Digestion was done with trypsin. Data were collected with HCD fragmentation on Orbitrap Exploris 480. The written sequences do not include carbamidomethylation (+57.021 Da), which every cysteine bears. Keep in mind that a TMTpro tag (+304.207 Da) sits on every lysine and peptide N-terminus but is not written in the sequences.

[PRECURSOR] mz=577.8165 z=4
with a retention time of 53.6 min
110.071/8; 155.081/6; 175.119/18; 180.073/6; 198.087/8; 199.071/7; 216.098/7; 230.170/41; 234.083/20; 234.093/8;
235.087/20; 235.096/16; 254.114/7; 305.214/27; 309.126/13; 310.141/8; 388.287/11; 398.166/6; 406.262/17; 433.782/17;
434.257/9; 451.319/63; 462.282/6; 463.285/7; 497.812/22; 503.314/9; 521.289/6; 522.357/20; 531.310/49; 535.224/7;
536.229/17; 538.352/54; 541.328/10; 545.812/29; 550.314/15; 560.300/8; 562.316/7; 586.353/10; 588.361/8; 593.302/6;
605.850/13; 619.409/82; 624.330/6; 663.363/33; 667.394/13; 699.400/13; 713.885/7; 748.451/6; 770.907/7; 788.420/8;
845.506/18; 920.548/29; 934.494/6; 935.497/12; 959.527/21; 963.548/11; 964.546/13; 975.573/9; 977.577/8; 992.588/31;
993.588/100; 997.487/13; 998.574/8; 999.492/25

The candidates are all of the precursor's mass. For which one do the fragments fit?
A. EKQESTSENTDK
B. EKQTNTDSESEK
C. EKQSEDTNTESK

C

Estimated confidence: firm
Peak assignments: intact tag at 305.214, a1 at 406.262, b2(2+) at 433.782, b1 at 434.257, y1 at 451.319, b3(2+) at 497.812, y2 at 538.352, b4(2+) at 541.328, b5(2+) at 605.850, b6(2+) at 663.363, y3 at 667.394, b7(2+) at 713.885, b8(2+) at 770.907